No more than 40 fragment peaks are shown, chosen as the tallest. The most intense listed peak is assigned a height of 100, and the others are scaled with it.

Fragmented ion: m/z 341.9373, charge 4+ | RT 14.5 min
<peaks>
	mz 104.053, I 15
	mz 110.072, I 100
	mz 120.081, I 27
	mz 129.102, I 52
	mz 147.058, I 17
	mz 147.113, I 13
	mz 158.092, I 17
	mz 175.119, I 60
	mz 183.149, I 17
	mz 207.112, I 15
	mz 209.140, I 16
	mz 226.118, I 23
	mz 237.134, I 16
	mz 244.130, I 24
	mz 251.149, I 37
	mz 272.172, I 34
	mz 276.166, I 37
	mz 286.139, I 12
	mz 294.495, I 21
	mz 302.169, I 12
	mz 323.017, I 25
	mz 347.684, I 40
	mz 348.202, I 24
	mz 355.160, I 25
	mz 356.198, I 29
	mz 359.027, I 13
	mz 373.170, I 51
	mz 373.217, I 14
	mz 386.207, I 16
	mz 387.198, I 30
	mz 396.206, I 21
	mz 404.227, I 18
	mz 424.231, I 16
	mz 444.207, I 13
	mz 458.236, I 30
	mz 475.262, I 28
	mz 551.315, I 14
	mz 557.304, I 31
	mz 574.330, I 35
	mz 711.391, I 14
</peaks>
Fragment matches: 175.119 y1, 276.166 y2, 404.227 y3, 475.262 y4, 574.330 y5, 711.391 y6, 356.198 y6(2+), 244.130 b2, 373.170 b3, 444.207 b4, 396.206 b7(2+), 158.092 y1-NH3, 387.198 y3-NH3, 458.236 y4-NH3, 557.304 y5-NH3, 347.684 y6-NH3(2+), 226.118 b2-H2O, 355.160 b3-H2O, 209.140 int. HV-CO, 237.134 int. HV, 251.149 int. LH, 348.202 int. PLH, 110.072 imm H
Assignment: DKEAPLHVAQTR (confidence 98%)
PTMs: none; Formula: C58H97N19O19; Theoretical neutral mass: 1363.7208 Da; Mass error: -0.5 ppm; Cleavages seen: 9 of 11; Source protein: Tektin-4 (TEKT4, Q8WW24); Protein positions: 333-344; Measured neutral mass: 1363.720 Da; Order not shown by the fragments: D1-K2, P5-L6

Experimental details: organism=Homo sapiens. Experimental condition: material: ejaculated spermatozoa. Digestion was done with trypsin. Spectra were acquired by HCD fragmentation.